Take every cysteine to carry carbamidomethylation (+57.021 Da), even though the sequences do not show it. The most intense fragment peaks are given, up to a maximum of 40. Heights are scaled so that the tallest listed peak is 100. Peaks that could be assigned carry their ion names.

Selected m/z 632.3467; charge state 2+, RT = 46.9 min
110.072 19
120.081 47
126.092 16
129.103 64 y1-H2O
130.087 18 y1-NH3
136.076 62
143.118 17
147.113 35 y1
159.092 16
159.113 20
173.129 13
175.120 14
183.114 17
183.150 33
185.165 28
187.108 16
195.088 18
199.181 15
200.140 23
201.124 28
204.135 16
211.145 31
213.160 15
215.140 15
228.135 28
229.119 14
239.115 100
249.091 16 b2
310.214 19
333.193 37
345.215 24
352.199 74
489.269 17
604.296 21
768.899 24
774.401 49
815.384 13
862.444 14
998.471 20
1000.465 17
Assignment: M[Oxidation]TTAEIIEVIK
Estimated confidence: weak
Observed mass: 1262.679 Da

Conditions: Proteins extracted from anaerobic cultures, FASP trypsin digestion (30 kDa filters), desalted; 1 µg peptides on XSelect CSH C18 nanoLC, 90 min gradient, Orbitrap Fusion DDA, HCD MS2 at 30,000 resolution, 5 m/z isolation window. The sample: organism: mouse cecal microbiota; treatment: 100% U-13C glucose labelling; medium: deoxygenated M9 medium with 0.3 g/L sodium thioglycolate; setting: anaerobic incubation. Digest: trypsin. Fragmentation was carried out by HCD, with Orbitrap Fusion Lumos as the instrument.